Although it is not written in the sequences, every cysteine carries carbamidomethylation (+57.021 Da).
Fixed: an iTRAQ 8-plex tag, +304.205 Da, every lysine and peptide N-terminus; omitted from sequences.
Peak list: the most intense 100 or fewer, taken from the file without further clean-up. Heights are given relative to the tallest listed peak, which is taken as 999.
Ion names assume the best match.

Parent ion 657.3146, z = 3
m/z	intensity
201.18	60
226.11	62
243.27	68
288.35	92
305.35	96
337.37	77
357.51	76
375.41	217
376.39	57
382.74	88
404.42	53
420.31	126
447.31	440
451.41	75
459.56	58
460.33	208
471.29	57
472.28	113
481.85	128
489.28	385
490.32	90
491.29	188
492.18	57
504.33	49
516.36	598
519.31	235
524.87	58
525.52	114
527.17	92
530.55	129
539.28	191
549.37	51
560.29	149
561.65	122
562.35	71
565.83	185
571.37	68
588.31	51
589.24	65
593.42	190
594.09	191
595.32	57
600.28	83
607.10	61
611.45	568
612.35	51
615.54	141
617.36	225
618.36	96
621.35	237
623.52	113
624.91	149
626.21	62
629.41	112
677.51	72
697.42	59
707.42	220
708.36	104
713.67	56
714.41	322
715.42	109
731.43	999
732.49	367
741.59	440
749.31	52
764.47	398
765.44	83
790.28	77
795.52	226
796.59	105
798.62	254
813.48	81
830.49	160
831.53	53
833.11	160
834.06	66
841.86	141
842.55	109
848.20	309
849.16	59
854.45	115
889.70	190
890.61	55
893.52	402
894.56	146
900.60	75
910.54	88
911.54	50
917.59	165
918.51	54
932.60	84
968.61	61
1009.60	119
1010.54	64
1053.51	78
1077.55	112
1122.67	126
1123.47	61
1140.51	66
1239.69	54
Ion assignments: 288.35 [y2 +IR], 375.41 [y3 +S], 489.28 [y4 +N], 617.36 [y5 +Q], 731.43 [y6 +N], 830.49 [y7 +V], 917.59 [y8 +S], 1077.55 [y9 +C], 539.28 [y9²⁺], 420.31 [b1 +N[+0.9840]], 491.29 [b2 +A], 764.47 [b4 +CI], 893.52 [b5 +E], 447.31 [b5²⁺], 1053.51 [b6 +C], 1140.51 [b7 +S], 1239.69 [b8 +V], 677.51 [b9²⁺ +N], 741.59 [b10²⁺ +Q], 798.62 [b11²⁺ +N], 841.86 [b12²⁺ +S], 471.29 [y4-H2O], 472.28 [y4-NH3], 714.41 [y6-NH3], 813.48 [y7-NH3], 611.45 [b8-H2O²⁺], 833.11 [b12-H2O²⁺], 889.70 [b13-H2O²⁺], 376.39 [y3 M+1], 490.32 [y4 M+1], 492.18 [b2 M+1], 618.36 [y5 M+1], 715.42 [y6-NH3 M+1], 732.49 [y6 M+1], 765.44 [b4 M+1], 831.53 [y7 M+1], 894.56 [b5 M+1], 918.51 [y8 M+1]
Candidate: N[+0.9840]ACIECSVNQNSIR (secure, 98%)
PTMs: deamidation on N1
Formula: C71[13C]7H132N25[15N]O29S2
Precursor error: -4.1 ppm
Explained intensity: 53%
Precursor neutral mass: 1968.922 Da

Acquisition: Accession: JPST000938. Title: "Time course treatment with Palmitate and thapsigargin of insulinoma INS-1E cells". Sample: Rattus rattus. Experimental condition: material: INS-1E insulinoma cells; strain: INS-1E. Proteolysis was carried out with trypsin. Instrument: LTQ Orbitrap Velos (fragmentation by CID). Expect fragment mass errors of up to 0.5 m/z.